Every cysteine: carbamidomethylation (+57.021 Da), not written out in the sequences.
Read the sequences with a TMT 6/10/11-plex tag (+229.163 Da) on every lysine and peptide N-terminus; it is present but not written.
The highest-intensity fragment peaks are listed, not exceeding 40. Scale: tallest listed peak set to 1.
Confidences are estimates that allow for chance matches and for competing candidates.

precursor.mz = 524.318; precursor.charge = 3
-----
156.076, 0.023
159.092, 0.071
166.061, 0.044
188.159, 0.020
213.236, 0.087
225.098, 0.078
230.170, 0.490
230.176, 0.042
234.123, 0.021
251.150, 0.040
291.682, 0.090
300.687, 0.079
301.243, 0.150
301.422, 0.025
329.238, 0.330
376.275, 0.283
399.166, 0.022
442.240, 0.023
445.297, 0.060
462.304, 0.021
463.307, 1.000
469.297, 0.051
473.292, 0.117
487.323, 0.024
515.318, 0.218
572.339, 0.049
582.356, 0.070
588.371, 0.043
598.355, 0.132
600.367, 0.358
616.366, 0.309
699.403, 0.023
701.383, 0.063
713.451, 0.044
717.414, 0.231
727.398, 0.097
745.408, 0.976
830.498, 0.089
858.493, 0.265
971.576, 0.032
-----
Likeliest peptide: VWTELIHSK [99%]
Molecular formula: C68[13C]8H121N15[15N]2O18
Bonds covered: 8 of 8
Species: Mus musculus
Order not shown by the fragments: none
Peak identities: {"159.092": "imm(W)", "225.098": "internal HS", "230.170": "cleaved tag", "251.150": "internal IH", "291.682": "y3-H2O^2", "300.687": "y3^2", "301.243": "a1", "329.238": "b1", "376.275": "y1", "445.297": "y2-H2O", "463.307": "y2", "487.323": "a2", "515.318": "b2", "582.356": "y3-H2O", "588.371": "a3", "598.355": "b3-H2O", "600.367": "y3", "616.366": "b3", "713.451": "y4", "717.414": "a4", "727.398": "b4-H2O", "745.408": "b4", "830.498": "a5", "858.493": "b5", "971.576": "b6"}

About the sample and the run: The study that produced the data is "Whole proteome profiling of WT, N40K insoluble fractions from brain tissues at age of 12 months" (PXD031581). Sample source (organism): Mus musculus. Experimental condition: run type: fraction series; material: hippocampus; time: 12 months of age; extract: RIPA-insoluble fraction (8 M urea, 2% SDS); tmt mix: wild type and N40K transgenic; fraction: 30. The digestion used trypsin. Instrument: Q Exactive HF; fragmentation: HCD.